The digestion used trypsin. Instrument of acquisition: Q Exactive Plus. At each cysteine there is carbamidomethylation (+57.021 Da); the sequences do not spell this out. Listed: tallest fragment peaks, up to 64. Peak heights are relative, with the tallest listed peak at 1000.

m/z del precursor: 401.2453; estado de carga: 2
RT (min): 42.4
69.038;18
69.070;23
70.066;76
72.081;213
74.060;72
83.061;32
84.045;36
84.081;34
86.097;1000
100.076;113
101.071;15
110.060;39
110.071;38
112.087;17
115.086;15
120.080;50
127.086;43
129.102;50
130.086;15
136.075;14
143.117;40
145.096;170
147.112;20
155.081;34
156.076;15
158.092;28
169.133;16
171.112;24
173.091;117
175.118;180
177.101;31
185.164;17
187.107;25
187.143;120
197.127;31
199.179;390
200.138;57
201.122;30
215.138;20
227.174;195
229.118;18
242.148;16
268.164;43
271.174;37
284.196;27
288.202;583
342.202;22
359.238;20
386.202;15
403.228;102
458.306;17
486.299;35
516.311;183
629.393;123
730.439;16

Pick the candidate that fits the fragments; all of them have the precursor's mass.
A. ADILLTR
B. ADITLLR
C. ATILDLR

ATILDLR, listed as C. b and y ions matched: 2 for A, 3 for B and 7 for C.

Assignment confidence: very strong
Explained peaks: immonium T 74.060; immonium L/I 86.097; immonium R-NH3 112.087; a(2) 145.096; b(2)-H2O 155.081; y(1)-NH3 158.092; b(2) 173.091; y(1) 175.118; int(TI-CO) 187.143; int(TI-H2O) 197.127; int(IL-CO) 199.179; int(LD-CO) 201.122; int(TI) 215.138; int(IL) 227.174; int(LD) 229.118; b(3)-H2O 268.164; y(2)-NH3 271.174; y(2) 288.202; int(ILD) 342.202; y(3)-NH3 386.202; y(3) 403.228; y(4) 516.311; y(5) 629.393; y(6) 730.439